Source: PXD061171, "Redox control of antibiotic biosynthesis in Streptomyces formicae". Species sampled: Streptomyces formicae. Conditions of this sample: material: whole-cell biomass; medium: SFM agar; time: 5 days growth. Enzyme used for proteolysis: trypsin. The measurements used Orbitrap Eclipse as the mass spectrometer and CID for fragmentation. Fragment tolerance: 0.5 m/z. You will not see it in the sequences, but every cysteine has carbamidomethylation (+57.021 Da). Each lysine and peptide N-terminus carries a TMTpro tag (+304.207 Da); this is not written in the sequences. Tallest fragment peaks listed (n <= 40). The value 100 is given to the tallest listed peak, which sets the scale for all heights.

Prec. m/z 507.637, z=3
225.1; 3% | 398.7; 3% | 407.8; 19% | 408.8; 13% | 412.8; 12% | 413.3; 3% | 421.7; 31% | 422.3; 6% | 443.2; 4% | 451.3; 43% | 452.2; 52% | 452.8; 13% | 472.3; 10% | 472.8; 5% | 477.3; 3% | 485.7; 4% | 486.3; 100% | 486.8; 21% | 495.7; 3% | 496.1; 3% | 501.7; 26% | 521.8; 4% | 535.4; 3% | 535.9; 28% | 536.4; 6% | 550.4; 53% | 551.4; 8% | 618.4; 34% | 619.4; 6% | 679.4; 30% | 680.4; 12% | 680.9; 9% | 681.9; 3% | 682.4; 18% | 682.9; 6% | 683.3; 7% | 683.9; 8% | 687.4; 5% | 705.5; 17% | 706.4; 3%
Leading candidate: IAESHEVK, probability 0.99
Modified residues: only the fixed ones | Calculated mass: 1519.8855 Da | Intensity explained: 73% | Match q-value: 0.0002 | Protein: Putative secreted protein (KY5_3294c, A0A291Q9K9) | Residues: 203-210
Assigned peaks: 486.3 is b6^2+ | 550.4 is y2 | 452.2 is y5^2+ | 451.3 is y1 | 618.4 is b3 | 421.7 is b5^2+ | 679.4 is y3 | 535.9 is b7^2+ | 501.7 is parent-18^3+ | 705.5 is b4 | 680.4 is y3 isotope | 412.8 is b5-18^2+ | 551.4 is y2 isotope | 619.4 is b3 isotope | 687.4 is b4-18 | 706.4 is b4 isotope | 477.3 is b6-18^2+